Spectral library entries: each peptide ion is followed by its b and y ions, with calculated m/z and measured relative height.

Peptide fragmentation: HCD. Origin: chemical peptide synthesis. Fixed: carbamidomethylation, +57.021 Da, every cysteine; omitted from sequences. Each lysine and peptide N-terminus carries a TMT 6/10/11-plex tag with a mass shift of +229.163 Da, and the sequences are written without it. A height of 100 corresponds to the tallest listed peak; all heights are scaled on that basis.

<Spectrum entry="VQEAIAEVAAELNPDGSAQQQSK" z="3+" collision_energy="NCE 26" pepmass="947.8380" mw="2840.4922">
<peakList>
  <peak moz="1274.654" abundance="100" label="y10"/>
  <peak moz="637.831" abundance="89" label="y10 2+"/>
  <peak moz="1388.697" abundance="35" label="y11"/>
  <peak moz="970.541" abundance="27" label="b7"/>
  <peak moz="694.852" abundance="25" label="y11 2+"/>
  <peak moz="1069.609" abundance="25" label="b8"/>
  <peak moz="1567.853" abundance="25" label="b13"/>
  <peak moz="1140.646" abundance="21" label="b9"/>
  <peak moz="1340.726" abundance="16" label="b11"/>
  <peak moz="770.461" abundance="15" label="b5"/>
  <peak moz="1062.574" abundance="15" label="y8"/>
  <peak moz="1453.810" abundance="15" label="b12"/>
  <peak moz="918.521" abundance="14" label="y6"/>
  <peak moz="1211.683" abundance="14" label="b10"/>
  <peak moz="719.425" abundance="13" label="y4"/>
  <peak moz="1501.781" abundance="13" label="y12"/>
  <peak moz="591.366" abundance="12" label="y3"/>
  <peak moz="847.484" abundance="7" label="y5"/>
  <peak moz="376.276" abundance="6" label="y1"/>
  <peak moz="463.308" abundance="6" label="y2"/>
  <peak moz="751.394" abundance="5" label="y12 2+"/>
  <peak moz="1177.601" abundance="5" label="y9"/>
</peakList>
</Spectrum>

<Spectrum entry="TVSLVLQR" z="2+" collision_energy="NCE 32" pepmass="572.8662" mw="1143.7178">
<peakList>
  <peak moz="729.471" abundance="100" label="b5"/>
  <peak moz="175.119" abundance="78" label="y1"/>
  <peak moz="630.402" abundance="56" label="b4"/>
  <peak moz="842.555" abundance="56" label="b6"/>
  <peak moz="814.515" abundance="38" label="y7"/>
  <peak moz="331.218" abundance="29" label="b1"/>
  <peak moz="970.613" abundance="29" label="b7"/>
  <peak moz="715.446" abundance="27" label="y6"/>
  <peak moz="430.286" abundance="18" label="b2"/>
  <peak moz="517.318" abundance="18" label="b3"/>
  <peak moz="303.178" abundance="7" label="y2"/>
  <peak moz="515.330" abundance="7" label="y4"/>
  <peak moz="628.414" abundance="7" label="y5"/>
  <peak moz="416.262" abundance="4" label="y3"/>
</peakList>
</Spectrum>

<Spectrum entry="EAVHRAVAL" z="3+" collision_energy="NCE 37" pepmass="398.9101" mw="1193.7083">
<peakList>
  <peak moz="411.743" abundance="100" label="b5 2+"/>
  <peak moz="430.250" abundance="65" label="b2"/>
  <peak moz="447.261" abundance="56" label="b6 2+"/>
  <peak moz="132.102" abundance="46" label="y1"/>
  <peak moz="496.796" abundance="40" label="b7 2+"/>
  <peak moz="359.213" abundance="38" label="b1"/>
  <peak moz="529.318" abundance="32" label="b3"/>
  <peak moz="666.405" abundance="13" label="y6"/>
  <peak moz="203.139" abundance="11" label="y2"/>
  <peak moz="333.692" abundance="11" label="b4 2+"/>
  <peak moz="532.314" abundance="9" label="b8 2+"/>
</peakList>
</Spectrum>

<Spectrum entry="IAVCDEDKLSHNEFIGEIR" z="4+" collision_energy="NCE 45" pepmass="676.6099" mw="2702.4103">
<peakList>
  <peak moz="414.291" abundance="100" label="b2"/>
  <peak moz="288.203" abundance="80" label="y2"/>
  <peak moz="513.360" abundance="67" label="b3"/>
  <peak moz="175.119" abundance="59" label="y1"/>
  <peak moz="343.254" abundance="56" label="b1"/>
  <peak moz="695.376" abundance="40" label="b8 2+"/>
  <peak moz="474.267" abundance="36" label="y4"/>
  <peak moz="788.417" abundance="30" label="b5"/>
  <peak moz="587.351" abundance="29" label="y5"/>
  <peak moz="734.420" abundance="27" label="y6"/>
  <peak moz="1032.487" abundance="22" label="b7"/>
  <peak moz="977.505" abundance="16" label="y8"/>
  <peak moz="863.462" abundance="15" label="y7"/>
  <peak moz="673.390" abundance="13" label="b4"/>
  <peak moz="751.918" abundance="13" label="b9 2+"/>
  <peak moz="795.434" abundance="13" label="b10 2+"/>
  <peak moz="917.460" abundance="5" label="b6"/>
  <peak moz="614.326" abundance="4" label="b12 3+"/>
  <peak moz="372.193" abundance="3" label="y9 3+"/>
  <peak moz="417.246" abundance="3" label="y3"/>
  <peak moz="1114.564" abundance="3" label="y9"/>
  <peak moz="1201.596" abundance="3" label="y10"/>
  <peak moz="1115.583" abundance="2" label="b15 2+"/>
  <peak moz="576.311" abundance="1" label="b11 3+"/>
  <peak moz="657.340" abundance="1" label="b13 3+"/>
  <peak moz="1314.680" abundance="1" label="y11"/>
</peakList>
</Spectrum>

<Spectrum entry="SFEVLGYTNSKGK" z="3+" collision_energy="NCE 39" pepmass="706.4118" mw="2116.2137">
<peakList>
  <peak moz="593.313" abundance="100" label="b3"/>
  <peak moz="692.382" abundance="67" label="b4"/>
  <peak moz="317.202" abundance="47" label="b1"/>
  <peak moz="433.297" abundance="45" label="y2"/>
  <peak moz="656.885" abundance="33" label="y8 2+"/>
  <peak moz="805.466" abundance="31" label="b5"/>
  <peak moz="862.487" abundance="30" label="b6"/>
  <peak moz="464.271" abundance="24" label="b2"/>
  <peak moz="713.427" abundance="23" label="y9 2+"/>
  <peak moz="376.276" abundance="19" label="y1"/>
  <peak moz="546.843" abundance="19" label="y6 2+"/>
  <peak moz="439.297" abundance="17" label="y4 2+"/>
  <peak moz="496.319" abundance="15" label="y5 2+"/>
  <peak moz="762.961" abundance="14" label="y10 2+"/>
  <peak moz="1312.763" abundance="14" label="y8"/>
  <peak moz="628.374" abundance="12" label="y7 2+"/>
  <peak moz="1092.678" abundance="11" label="y6"/>
  <peak moz="827.482" abundance="9" label="y11 2+"/>
  <peak moz="991.630" abundance="9" label="y5"/>
  <peak moz="790.555" abundance="8" label="y3"/>
  <peak moz="901.017" abundance="8" label="y12 2+"/>
  <peak moz="1025.551" abundance="8" label="b7"/>
  <peak moz="395.781" abundance="7" label="y3 2+"/>
  <peak moz="877.587" abundance="7" label="y4"/>
  <peak moz="1425.847" abundance="7" label="y9"/>
  <peak moz="842.969" abundance="4" label="b11 2+"/>
  <peak moz="1255.741" abundance="4" label="y7"/>
  <peak moz="871.480" abundance="3" label="b12 2+"/>
  <peak moz="1126.598" abundance="3" label="b8"/>
  <peak moz="1240.641" abundance="2" label="b9"/>
  <peak moz="1327.673" abundance="2" label="b10"/>
</peakList>
</Spectrum>

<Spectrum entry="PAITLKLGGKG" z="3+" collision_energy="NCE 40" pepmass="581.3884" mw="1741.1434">
<peakList>
  <peak moz="547.340" abundance="100" label="y4"/>
  <peak moz="660.424" abundance="86" label="y5"/>
  <peak moz="398.260" abundance="74" label="b2"/>
  <peak moz="511.344" abundance="58" label="b3"/>
  <peak moz="616.411" abundance="52" label="y8 2+"/>
  <peak moz="541.871" abundance="48" label="b6 2+"/>
  <peak moz="612.392" abundance="33" label="b4"/>
  <peak moz="672.953" abundance="33" label="y9 2+"/>
  <peak moz="490.319" abundance="31" label="y3"/>
  <peak moz="509.345" abundance="26" label="y6 2+"/>
  <peak moz="598.413" abundance="24" label="b7 2+"/>
  <peak moz="1017.682" abundance="23" label="y6"/>
  <peak moz="565.887" abundance="22" label="y7 2+"/>
  <peak moz="725.476" abundance="19" label="b5"/>
  <peak moz="1231.814" abundance="17" label="y8"/>
  <peak moz="708.471" abundance="14" label="y10 2+"/>
  <peak moz="433.297" abundance="13" label="y2"/>
  <peak moz="655.434" abundance="11" label="b9 2+"/>
  <peak moz="1130.766" abundance="10" label="y7"/>
</peakList>
</Spectrum>

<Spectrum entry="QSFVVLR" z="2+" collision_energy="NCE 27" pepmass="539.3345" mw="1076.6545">
<peakList>
  <peak moz="175.119" abundance="100" label="y1"/>
  <peak moz="790.466" abundance="47" label="b5"/>
  <peak moz="691.398" abundance="39" label="b4"/>
  <peak moz="903.550" abundance="27" label="b6"/>
  <peak moz="358.229" abundance="23" label="b1"/>
  <peak moz="592.329" abundance="18" label="b3"/>
  <peak moz="720.440" abundance="18" label="y6"/>
  <peak moz="445.261" abundance="7" label="b2"/>
  <peak moz="288.203" abundance="5" label="y2"/>
  <peak moz="633.408" abundance="5" label="y5"/>
  <peak moz="387.271" abundance="3" label="y3"/>
  <peak moz="486.340" abundance="3" label="y4"/>
</peakList>
</Spectrum>

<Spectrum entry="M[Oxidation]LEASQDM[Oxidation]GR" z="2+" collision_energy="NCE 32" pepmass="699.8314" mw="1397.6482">
<peakList>
  <peak moz="379.176" abundance="100" label="y3"/>
  <peak moz="1020.487" abundance="70" label="b7"/>
  <peak moz="377.206" abundance="28" label="b1"/>
  <peak moz="780.331" abundance="24" label="y7"/>
  <peak moz="1022.457" abundance="24" label="y9"/>
  <peak moz="619.332" abundance="22" label="b3"/>
  <peak moz="690.369" abundance="18" label="b4"/>
  <peak moz="909.373" abundance="14" label="y8"/>
  <peak moz="232.140" abundance="12" label="y2"/>
  <peak moz="777.401" abundance="12" label="b5"/>
  <peak moz="490.290" abundance="10" label="b2"/>
  <peak moz="905.460" abundance="10" label="b6"/>
  <peak moz="709.293" abundance="8" label="y6"/>
  <peak moz="494.203" abundance="7" label="y4"/>
</peakList>
</Spectrum>

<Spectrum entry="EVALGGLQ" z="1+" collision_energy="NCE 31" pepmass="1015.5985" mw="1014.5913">
<peakList>
  <peak moz="529.318" abundance="100" label="b3"/>
  <peak moz="642.402" abundance="54" label="b4"/>
  <peak moz="458.281" abundance="53" label="b2"/>
  <peak moz="756.445" abundance="47" label="b6"/>
  <peak moz="359.213" abundance="42" label="b1"/>
  <peak moz="699.424" abundance="28" label="b5"/>
  <peak moz="869.529" abundance="25" label="b7"/>
  <peak moz="147.076" abundance="4" label="y1"/>
  <peak moz="260.160" abundance="2" label="y2"/>
  <peak moz="374.203" abundance="2" label="y4"/>
  <peak moz="487.287" abundance="2" label="y5"/>
  <peak moz="558.325" abundance="2" label="y6"/>
  <peak moz="657.393" abundance="1" label="y7"/>
</peakList>
</Spectrum>

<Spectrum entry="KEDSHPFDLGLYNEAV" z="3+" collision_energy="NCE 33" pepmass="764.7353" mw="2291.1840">
<peakList>
  <peak moz="792.925" abundance="100" label="b10 2+"/>
  <peak moz="707.872" abundance="61" label="b8 2+"/>
  <peak moz="528.298" abundance="60" label="b5 2+"/>
  <peak moz="849.467" abundance="57" label="b11 2+"/>
  <peak moz="930.998" abundance="16" label="b12 2+"/>
  <peak moz="416.252" abundance="14" label="b3 2+"/>
  <peak moz="650.359" abundance="14" label="b7 2+"/>
  <peak moz="1055.589" abundance="13" label="b5"/>
  <peak moz="189.123" abundance="11" label="y2"/>
  <peak moz="831.498" abundance="11" label="b3"/>
  <peak moz="118.086" abundance="9" label="y1"/>
  <peak moz="988.020" abundance="8" label="b13 2+"/>
  <peak moz="576.824" abundance="5" label="b6 2+"/>
  <peak moz="1052.541" abundance="5" label="b14 2+"/>
  <peak moz="459.768" abundance="3" label="b4 2+"/>
  <peak moz="587.428" abundance="2" label="b1"/>
  <peak moz="294.218" abundance="1" label="b1 2+"/>
</peakList>
</Spectrum>

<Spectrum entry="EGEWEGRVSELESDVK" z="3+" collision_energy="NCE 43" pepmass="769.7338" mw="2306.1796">
<peakList>
  <peak moz="376.276" abundance="100" label="y1"/>
  <peak moz="475.344" abundance="69" label="y2"/>
  <peak moz="545.277" abundance="58" label="b3"/>
  <peak moz="359.213" abundance="27" label="b1"/>
  <peak moz="731.356" abundance="23" label="b4"/>
  <peak moz="860.399" abundance="20" label="b5"/>
  <peak moz="917.420" abundance="18" label="b6"/>
  <peak moz="677.403" abundance="17" label="y4"/>
  <peak moz="916.929" abundance="16" label="b14 2+"/>
  <peak moz="416.234" abundance="13" label="b2"/>
  <peak moz="537.264" abundance="12" label="b7 2+"/>
  <peak moz="590.371" abundance="9" label="y3"/>
  <peak moz="806.446" abundance="9" label="y5"/>
  <peak moz="694.836" abundance="7" label="b10 2+"/>
  <peak moz="724.401" abundance="7" label="y11 2+"/>
  <peak moz="919.530" abundance="7" label="y6"/>
  <peak moz="751.378" abundance="6" label="b11 2+"/>
  <peak moz="1135.604" abundance="5" label="y8"/>
  <peak moz="815.899" abundance="3" label="b12 2+"/>
  <peak moz="859.415" abundance="3" label="b13 2+"/>
  <peak moz="881.962" abundance="3" label="y13 2+"/>
  <peak moz="974.994" abundance="3" label="y15 2+"/>
  <peak moz="630.315" abundance="2" label="b9 2+"/>
</peakList>
</Spectrum>

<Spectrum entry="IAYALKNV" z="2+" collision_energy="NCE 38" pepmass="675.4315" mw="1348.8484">
<peakList>
  <peak moz="343.254" abundance="100" label="b1"/>
  <peak moz="1007.609" abundance="75" label="y7"/>
  <peak moz="414.291" abundance="69" label="b2"/>
  <peak moz="648.392" abundance="55" label="b4"/>
  <peak moz="577.355" abundance="48" label="b3"/>
  <peak moz="559.871" abundance="46" label="b6 2+"/>
  <peak moz="616.892" abundance="44" label="b7 2+"/>
  <peak moz="589.387" abundance="41" label="y3"/>
  <peak moz="761.476" abundance="41" label="b5"/>
  <peak moz="936.572" abundance="40" label="y6"/>
  <peak moz="773.508" abundance="36" label="y5"/>
  <peak moz="702.471" abundance="32" label="y4"/>
</peakList>
</Spectrum>